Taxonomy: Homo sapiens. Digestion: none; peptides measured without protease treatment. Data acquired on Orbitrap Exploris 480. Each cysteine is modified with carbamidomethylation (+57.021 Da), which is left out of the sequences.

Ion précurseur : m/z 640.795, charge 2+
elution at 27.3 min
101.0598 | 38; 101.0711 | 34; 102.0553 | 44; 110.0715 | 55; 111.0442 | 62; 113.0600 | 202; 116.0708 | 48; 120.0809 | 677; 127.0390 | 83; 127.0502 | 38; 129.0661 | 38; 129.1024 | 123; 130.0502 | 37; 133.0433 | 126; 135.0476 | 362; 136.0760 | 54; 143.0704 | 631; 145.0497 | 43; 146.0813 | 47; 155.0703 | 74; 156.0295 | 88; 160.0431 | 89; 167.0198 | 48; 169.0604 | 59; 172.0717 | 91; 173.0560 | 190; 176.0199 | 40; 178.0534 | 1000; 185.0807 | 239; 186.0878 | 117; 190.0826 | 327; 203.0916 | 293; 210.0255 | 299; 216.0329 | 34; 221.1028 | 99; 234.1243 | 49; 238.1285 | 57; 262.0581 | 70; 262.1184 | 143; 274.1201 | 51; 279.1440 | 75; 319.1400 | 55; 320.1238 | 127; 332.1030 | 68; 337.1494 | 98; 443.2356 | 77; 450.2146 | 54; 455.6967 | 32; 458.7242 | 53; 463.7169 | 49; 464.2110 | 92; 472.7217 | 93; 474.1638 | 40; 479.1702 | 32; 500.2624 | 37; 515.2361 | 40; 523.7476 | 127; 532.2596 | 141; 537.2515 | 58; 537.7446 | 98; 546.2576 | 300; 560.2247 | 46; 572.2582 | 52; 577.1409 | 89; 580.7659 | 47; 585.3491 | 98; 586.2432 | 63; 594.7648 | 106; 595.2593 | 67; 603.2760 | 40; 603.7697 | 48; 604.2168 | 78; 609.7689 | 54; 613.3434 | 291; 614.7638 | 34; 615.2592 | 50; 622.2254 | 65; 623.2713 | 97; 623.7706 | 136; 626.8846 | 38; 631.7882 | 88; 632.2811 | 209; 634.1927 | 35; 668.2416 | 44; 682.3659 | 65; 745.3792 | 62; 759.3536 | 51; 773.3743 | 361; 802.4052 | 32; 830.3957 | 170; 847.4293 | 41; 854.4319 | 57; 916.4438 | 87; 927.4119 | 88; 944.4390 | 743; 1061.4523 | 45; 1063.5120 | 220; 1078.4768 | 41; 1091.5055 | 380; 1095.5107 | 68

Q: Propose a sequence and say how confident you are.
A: GQTRGLCGNFNG
Confidence: very strong, 99%

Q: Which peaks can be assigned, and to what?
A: y2 (190.0826) | y3 (337.1494) | y6 (668.2416) | y10 (1095.5107) | b2 (186.0878) | b4 (443.2356) | b5 (500.2624) | b6 (613.3434) | b7 (773.3743) | b8 (830.3957) | b9 (944.4390) | b9²⁺ (472.7217) | b10 (1091.5055) | b10²⁺ (546.2576) | b11²⁺ (603.2760) | y2-H2O (172.0717) | y2-NH3 (173.0560) | y3-H2O (319.1400) | y3-NH3 (320.1238) | y10-NH3 (1078.4768) | y11-NH3²⁺ (603.7697) | b2-NH3 (169.0604) | b9-NH3 (927.4119) | b9-H2O²⁺ (463.7169) | b9-NH3²⁺ (464.2110) | b10-H2O²⁺ (537.2515) | b10-NH3²⁺ (537.7446) | b11-NH3²⁺ (594.7648) | a6 (585.3491) | a7 (745.3792) | a8 (802.4052) | a9 (916.4438) | a10 (1063.5120) | precursor-H2O²⁺ (631.7882) | precursor-NH3²⁺ (632.2811) | internal-NF-CO (234.1243) | internal-NF (262.1184) | internal-LC (274.1201) | internal-CGN (332.1030) | internal-CGNF (479.1702) | imm(Q) (101.0711) | imm(F) (120.0809) | imm(C(cam)) (133.0433)

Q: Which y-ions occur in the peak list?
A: y2, y3, y6 and y10.